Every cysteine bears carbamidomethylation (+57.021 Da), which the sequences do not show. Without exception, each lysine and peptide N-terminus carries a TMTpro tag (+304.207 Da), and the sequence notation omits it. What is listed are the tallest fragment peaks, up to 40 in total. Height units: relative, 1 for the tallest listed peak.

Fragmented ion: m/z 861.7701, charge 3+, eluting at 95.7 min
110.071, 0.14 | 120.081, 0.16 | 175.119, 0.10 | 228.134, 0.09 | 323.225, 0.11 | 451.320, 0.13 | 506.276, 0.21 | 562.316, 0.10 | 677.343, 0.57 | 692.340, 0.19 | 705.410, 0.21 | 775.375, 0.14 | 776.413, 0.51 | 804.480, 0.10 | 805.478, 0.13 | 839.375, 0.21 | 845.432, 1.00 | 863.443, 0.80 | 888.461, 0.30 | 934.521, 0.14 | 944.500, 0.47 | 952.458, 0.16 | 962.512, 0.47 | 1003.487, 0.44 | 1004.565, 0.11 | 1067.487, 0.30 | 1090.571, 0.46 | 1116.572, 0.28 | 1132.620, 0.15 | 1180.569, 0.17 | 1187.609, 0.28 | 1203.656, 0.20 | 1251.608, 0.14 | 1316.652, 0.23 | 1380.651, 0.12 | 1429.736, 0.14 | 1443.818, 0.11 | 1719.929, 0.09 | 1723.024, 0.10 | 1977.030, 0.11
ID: QEDVSVQLEALDIM[Oxidation]ADMLSR [99%]
PTMs: oxidation on M14 | Matched intensity: 83% | Backbone bonds with an ion: 15 of 19 | Protein: Cullin-associated NEDD8-dissociated protein 1 (Cand1, P97536) | Organism: Rattus norvegicus | Measured neutral mass: 2582.288 Da | Stretches of unproven order: Q1-E2, A15-D16, M17-S19
What each peak is: b5-H2O = 845.432; b5 = 863.443; b3 = 677.343; b4 = 776.413; b6-H2O = 944.500; b6 = 962.512; b7 = 1090.571; y9-CH4SO = 1003.487; y8-CH4SO = 888.461; y9 = 1067.487; y11-CH4SO = 1187.609; y10-CH4SO = 1116.572; y12-CH4SO = 1316.652; y7 = 839.375; y4 = 506.276; b8 = 1203.656; y6 = 692.340; y10 = 1180.569; y8 = 952.458; y7-CH4SO = 775.375; a6 = 934.521; y11 = 1251.608; y13-CH4SO = 1429.736; y12 = 1380.651; y1 = 175.119; b2 = 562.316; int VQ = 228.134

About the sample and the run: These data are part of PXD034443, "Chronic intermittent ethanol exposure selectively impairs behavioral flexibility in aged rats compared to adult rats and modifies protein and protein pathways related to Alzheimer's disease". The sample material stems from Rattus norvegicus. The sample: material: hippocampus; time: young adult (8 weeks old at start); tmt mix: ethanol gavage and water gavage rats; fraction: 15. Proteins were cut into peptides with trypsin. The measurements were made on Q Exactive HF.